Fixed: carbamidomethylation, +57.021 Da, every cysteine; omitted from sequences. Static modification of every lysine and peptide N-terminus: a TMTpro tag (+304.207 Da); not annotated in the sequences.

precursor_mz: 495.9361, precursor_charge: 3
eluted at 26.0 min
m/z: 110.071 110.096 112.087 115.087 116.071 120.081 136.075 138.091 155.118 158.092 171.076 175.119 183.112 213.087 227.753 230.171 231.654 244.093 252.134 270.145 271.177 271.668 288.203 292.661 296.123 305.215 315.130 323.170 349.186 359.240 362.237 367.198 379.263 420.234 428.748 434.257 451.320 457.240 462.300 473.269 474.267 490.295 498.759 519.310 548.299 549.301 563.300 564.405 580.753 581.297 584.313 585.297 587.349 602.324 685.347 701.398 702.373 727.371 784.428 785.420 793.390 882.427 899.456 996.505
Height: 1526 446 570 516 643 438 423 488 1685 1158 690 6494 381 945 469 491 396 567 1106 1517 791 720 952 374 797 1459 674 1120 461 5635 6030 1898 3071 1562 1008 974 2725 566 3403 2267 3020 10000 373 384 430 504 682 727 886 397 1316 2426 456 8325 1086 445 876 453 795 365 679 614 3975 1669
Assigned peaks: imm. R-NH3 112.087 | internal-T[-18.0106]V-CO 155.118 | y1-NH3 158.092 | y1 175.119 | internal-T[-18.0106]V 183.112 | internal-PD 213.087 | internal-QD 244.093 | y2-NH3 271.177 | y2 288.203 | y5-H2O++ 292.661 | internal-PDT[-18.0106] 296.123 | tag ion 305.215 | internal-QDA 315.130 | y3 359.240 | b1 362.237 | y4-NH3 457.240 | a2 462.300 | b2-NH3 473.269 | y4 474.267 | b2 490.295 | y9++ 498.759 | y5-H2O 584.313 | y5-NH3 585.297 | b3 587.349 | y5 602.324 | b4-NH3 685.347 | y6 701.398 | b4 702.373 | y7 784.428 | b5 785.420 | y8-NH3 882.427 | y8 899.456 | y9 996.505
Suggested sequence: GQPDT[-18.0106]VQDALR
Reliability: high, 90%
Modifications: dehydration on T5
Monoisotopic mass: 1484.7908 Da
Share of listed intensity explained: 72%
Backbone bonds with an ion: 10 of 10
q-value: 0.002
Protein match: Tyrosine-protein phosphatase non-receptor type 23 (PTPN23, Q9H3S7)
Residues: 289-299
Order not shown by the fragments: none

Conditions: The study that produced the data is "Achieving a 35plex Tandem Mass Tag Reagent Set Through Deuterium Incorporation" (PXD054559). Organism: Homo sapiens. The study extends TMTpro isobaric tagging to a 35-plex set by adding deuterium-containing reporter variants, normalising non-deuterated and deuterated channels as separate sub-plexes joined by a bridge channel. The approach was applied to compare protein expression between human cell lines and to a cysteine chemoproteomics experiment for compounds binding Pin1 cysteine-113. The proteins had been digested by trypsin. Fragmentation was carried out by HCD.